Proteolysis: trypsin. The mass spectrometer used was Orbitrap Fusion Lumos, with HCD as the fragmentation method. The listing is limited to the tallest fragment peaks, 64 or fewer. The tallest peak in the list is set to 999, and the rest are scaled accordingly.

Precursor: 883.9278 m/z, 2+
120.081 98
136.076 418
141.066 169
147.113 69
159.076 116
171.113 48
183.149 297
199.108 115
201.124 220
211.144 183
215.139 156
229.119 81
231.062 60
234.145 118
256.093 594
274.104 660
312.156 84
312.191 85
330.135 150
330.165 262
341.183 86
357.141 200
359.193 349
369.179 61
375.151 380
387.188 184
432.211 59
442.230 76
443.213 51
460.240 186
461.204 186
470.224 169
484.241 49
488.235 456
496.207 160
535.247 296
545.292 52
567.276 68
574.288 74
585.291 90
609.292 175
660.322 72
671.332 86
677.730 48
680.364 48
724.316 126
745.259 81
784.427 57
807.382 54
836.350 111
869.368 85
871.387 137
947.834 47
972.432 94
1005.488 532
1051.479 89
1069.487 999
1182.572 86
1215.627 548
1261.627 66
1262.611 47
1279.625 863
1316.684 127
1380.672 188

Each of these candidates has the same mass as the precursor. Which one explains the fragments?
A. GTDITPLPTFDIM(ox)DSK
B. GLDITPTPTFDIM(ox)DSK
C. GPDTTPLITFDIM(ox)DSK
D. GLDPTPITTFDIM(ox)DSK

Option: A; peptide: GTDITPLPTFDIM(ox)DSK. The b and y ions that match come to 17 for A, 10 for B, 7 for C and 9 for D.

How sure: firm, 99%
Peak identities:
  147.113 y1
  234.145 y2
  496.207 y4
  609.292 y5
  724.316 y6
  871.387 y7
  972.432 y8
  1069.487 y9
  535.247 y9^2
  1182.572 y10
  1279.625 y11
  1380.672 y12
  159.076 b2
  274.104 b3
  387.188 b4
  488.235 b5
  585.291 b6
  432.211 y4-64
  545.292 y5-64
  660.322 y6-64
  1005.488 y9-64
  1051.479 y9-18
  1215.627 y11-64
  141.066 b2-18
  256.093 b3-18
  369.179 b4-18
  470.224 b5-18
  567.276 b6-18
  680.364 b7-18
  359.193 a4
  460.240 a5
  171.113 int. TP-28
  183.149 int. PL-28
  199.108 int. TP
  201.124 int. DI-28
  211.144 int. PL
  215.139 int. IT
  229.119 int. DI
  312.156 int. TDI-18
  312.191 int. ITP
  330.165 int. TDI
  461.204 int. PTFD
  574.288 int. PTFDI
  120.081 immonium F